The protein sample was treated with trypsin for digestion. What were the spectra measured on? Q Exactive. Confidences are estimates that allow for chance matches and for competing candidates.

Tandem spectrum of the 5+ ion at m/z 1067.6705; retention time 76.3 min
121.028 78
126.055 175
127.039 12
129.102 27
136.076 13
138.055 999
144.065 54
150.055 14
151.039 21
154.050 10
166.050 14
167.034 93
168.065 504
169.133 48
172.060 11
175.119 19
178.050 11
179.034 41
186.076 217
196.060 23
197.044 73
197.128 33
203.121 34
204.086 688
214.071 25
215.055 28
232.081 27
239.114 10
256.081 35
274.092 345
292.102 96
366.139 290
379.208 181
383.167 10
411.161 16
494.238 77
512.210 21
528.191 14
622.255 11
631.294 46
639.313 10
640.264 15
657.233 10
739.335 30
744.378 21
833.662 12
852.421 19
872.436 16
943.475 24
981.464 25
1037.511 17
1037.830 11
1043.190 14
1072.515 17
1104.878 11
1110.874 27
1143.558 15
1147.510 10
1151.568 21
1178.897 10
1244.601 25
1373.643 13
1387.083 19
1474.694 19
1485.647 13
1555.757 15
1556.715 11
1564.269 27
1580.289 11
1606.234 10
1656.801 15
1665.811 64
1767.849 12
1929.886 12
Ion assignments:
138.055,HexNAc fragment
144.065,HexNAc fragment
168.065,HexNAc-2H2O
175.119,y1
186.076,HexNAc-H2O
204.086,HexNAc
239.114,internal TH
274.092,NeuAc-H2O
292.102,NeuAc
366.139,HexHexNAc
379.208,y3
383.167,a4
411.161,b4
494.238,y4
512.210,b5
528.191,Hex2HexNAc
622.255,b6-H2O
631.294,y5
640.264,b6
657.233,HexHexNAcNeuAc
739.335,b7
744.378,y6
852.421,b8
872.436,y7
943.475,y8
981.464,b9
1043.190,Y0+++
1072.515,y9
1110.874,Y1+++
1143.558,y10
1151.568,b11
1244.601,y11
1373.643,y12
1474.694,y13
1564.269,Y0++
1665.811,Y1++
Leading candidate: GDTHTQVLEGLKFN(HexNAc4Hex5NeuAc2)LTETAEAQIHDGFR isolated at M+2 90%
Formula: C220H347N45O107; Theoretical neutral mass: 5331.3095 Da; Explained intensity: 79%